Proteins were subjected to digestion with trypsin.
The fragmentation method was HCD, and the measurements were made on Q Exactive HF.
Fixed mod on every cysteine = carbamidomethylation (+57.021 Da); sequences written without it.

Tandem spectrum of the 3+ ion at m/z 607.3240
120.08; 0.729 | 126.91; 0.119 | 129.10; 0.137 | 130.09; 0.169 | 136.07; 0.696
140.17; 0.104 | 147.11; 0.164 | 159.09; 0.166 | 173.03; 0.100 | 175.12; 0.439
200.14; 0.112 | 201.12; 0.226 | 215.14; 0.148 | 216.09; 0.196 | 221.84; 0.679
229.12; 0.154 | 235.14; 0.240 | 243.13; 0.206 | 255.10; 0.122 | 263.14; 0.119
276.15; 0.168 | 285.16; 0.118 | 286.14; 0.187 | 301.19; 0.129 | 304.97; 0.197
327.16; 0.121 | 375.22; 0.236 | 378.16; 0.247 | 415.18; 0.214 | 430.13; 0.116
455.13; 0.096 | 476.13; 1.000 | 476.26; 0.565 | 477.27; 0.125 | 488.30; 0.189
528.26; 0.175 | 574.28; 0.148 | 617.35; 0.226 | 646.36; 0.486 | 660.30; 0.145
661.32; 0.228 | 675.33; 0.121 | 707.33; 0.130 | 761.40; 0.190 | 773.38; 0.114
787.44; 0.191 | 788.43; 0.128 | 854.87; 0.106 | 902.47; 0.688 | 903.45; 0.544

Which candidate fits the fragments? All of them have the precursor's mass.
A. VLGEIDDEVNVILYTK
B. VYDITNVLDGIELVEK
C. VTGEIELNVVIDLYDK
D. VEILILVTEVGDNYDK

B = VYDITNVLDGIELVEK. b and y ions matched: 1 for A, 9 for B, 3 for C and 2 for D.

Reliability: 0.99
What each peak is: 129.10 is y1-H2O, 130.09 is y1-NH3, 136.07 is imm. Y, 147.11 is y1, 235.14 is a2, 263.14 is b2, 276.15 is y2, 286.14 is internal LDG, 375.22 is y3, 378.16 is b3, 415.18 is internal DGIE, 488.30 is y4, 574.28 is b5-H2O, 617.35 is y5, 787.44 is y7, 902.47 is y8